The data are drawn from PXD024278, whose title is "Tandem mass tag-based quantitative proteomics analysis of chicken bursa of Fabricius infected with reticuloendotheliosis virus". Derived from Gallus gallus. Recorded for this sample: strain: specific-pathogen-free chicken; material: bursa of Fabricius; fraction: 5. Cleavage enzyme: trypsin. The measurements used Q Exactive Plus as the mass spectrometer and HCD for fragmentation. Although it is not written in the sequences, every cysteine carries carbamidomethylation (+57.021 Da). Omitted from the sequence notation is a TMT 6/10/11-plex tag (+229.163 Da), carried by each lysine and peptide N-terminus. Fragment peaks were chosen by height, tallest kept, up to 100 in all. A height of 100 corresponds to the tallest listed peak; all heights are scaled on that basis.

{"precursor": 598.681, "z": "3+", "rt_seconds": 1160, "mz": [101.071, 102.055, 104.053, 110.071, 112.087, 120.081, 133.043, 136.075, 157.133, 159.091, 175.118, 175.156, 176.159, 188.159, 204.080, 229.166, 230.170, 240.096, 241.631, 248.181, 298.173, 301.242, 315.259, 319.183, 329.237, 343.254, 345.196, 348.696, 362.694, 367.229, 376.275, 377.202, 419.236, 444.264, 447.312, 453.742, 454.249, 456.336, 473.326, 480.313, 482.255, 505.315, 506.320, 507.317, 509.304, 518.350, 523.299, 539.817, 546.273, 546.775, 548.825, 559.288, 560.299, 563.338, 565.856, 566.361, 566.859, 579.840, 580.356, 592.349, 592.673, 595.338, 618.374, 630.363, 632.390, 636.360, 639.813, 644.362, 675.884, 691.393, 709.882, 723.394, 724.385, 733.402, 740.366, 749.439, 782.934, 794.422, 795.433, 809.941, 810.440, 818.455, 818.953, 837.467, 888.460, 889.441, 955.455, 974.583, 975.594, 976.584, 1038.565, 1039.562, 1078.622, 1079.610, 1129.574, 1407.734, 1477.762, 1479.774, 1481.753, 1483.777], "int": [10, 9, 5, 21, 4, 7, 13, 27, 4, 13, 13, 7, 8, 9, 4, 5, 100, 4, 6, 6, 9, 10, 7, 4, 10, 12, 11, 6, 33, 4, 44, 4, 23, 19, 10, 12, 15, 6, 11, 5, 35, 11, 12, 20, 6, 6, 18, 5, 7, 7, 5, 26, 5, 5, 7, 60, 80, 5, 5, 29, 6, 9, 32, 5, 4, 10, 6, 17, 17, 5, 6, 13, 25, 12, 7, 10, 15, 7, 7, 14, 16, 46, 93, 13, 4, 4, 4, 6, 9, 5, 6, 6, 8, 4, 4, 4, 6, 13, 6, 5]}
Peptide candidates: {"VDDKELEMK": "secure"}
Chemical formula: C70[13C]12H139N14[15N]3O24S
Share of listed intensity explained: 27%
Bonds covered: 7 of 8
Order not fixed by the main ion series: K4-E5
Peak assignments: {"102.055": "immonium E", "104.053": "immonium M", "230.170": "tag ion", "301.242": "a1", "329.237": "b1", "376.275": "y1", "444.264": "b2", "507.317": "y2", "523.299": "b5(2+)", "559.288": "b3", "579.840": "b6(2+)", "592.673": "precursor-H2O(3+)", "618.374": "y6(2+)", "636.360": "y3", "644.362": "b7(2+)", "675.884": "y7(2+)", "709.882": "b8(2+)", "733.402": "y8(2+)", "749.439": "y4"}
Probable co-eluting peptide: DHIELCAMSEK, 3+, precursor 597.64. Ions: b2 482.255, y2 505.315, y3 592.349, b3 595.338, b4 724.385, y5 794.422, b5 837.467